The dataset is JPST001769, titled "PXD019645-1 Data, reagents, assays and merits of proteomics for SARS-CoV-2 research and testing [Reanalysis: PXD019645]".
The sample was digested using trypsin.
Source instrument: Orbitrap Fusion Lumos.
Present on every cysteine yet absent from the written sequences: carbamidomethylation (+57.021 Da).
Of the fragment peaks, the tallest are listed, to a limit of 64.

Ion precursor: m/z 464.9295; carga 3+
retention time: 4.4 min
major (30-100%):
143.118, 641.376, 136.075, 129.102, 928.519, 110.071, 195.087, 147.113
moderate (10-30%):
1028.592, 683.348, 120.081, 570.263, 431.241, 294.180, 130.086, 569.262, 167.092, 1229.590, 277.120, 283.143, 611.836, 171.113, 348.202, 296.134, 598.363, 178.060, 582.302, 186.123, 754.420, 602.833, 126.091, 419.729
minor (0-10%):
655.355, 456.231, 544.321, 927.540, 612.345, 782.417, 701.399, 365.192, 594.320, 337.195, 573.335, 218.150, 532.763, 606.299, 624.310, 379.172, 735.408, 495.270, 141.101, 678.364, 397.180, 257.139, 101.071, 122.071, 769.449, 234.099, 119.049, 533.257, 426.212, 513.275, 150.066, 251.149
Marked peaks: y1 +K (147.113), y2 +F (294.180), y3 +H (431.241), y4 +L (544.321), y5 +P (641.376), y8 +TGK (927.540), y9 +T (1028.592), y11++ +GH (611.836), b2 +GI (171.113), b4 +GH (365.192), b7 +TTG (624.310), y1-H2O (129.102), y1-NH3 (130.086), y11-H2O++ (602.833), b7-H2O (606.299), a2 (143.118), a4 (337.195), GH-CO internal (167.092), GK internal (186.123), GH internal (195.087), LH internal (251.149), GHT internal (296.134), PLH internal (348.202), GHTT internal (397.180), PLHF internal (495.270), imm(H) (110.071), imm(F) (120.081)
Sequences that fit:
1. GIGHTTGKPLHFK: 0.99
Theoretical neutral mass: 1391.7674 Da
Share of listed intensity explained: 58%
Observed mass: 1391.767 Da